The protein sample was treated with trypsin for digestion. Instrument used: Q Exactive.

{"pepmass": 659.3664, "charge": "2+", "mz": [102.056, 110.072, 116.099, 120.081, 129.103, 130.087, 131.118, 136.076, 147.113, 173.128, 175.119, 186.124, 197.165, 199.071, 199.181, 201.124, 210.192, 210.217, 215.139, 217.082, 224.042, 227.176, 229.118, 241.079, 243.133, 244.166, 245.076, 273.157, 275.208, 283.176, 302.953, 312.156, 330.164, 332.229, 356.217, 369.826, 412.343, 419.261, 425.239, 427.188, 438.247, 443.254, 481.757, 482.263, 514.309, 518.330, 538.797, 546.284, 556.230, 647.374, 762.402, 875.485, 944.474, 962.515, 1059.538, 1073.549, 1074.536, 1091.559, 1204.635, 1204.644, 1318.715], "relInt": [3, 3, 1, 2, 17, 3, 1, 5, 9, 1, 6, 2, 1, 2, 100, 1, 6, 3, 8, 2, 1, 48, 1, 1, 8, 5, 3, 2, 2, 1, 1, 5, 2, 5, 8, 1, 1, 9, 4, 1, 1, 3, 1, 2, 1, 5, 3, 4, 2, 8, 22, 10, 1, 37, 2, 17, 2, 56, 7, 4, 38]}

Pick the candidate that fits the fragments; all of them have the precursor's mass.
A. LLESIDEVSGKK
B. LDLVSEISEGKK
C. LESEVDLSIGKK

Answer: A
Match counts for b and y ions: 17 for A, 5 for B and 6 for C.

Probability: 99%
Annotation: [(102.056, "imm. E"), (129.103, "y1-18"), (130.087, "y1-17"), (147.113, "y1"), (173.128, "internal-SI-28"), (186.124, "internal-GK"), (199.071, "internal-ES-18"), (199.181, "a2"), (201.124, "internal-SI"), (215.139, "internal-LE-28"), (217.082, "internal-ES"), (227.176, "b2"), (229.118, "internal-ID"), (243.133, "internal-LE"), (245.076, "internal-DE"), (273.157, "internal-SGK"), (275.208, "y2"), (312.156, "internal-LES-18"), (330.164, "internal-LES"), (332.229, "y3"), (356.217, "b3"), (419.261, "y4"), (425.239, "b4-18"), (438.247, "y8^2"), (443.254, "b4"), (481.757, "y9^2"), (518.330, "y5"), (546.284, "y10^2"), (647.374, "y6"), (762.402, "y7"), (875.485, "y8"), (962.515, "y9"), (1073.549, "y10-18"), (1074.536, "y10-17"), (1091.559, "y10"), (1204.644, "y11")]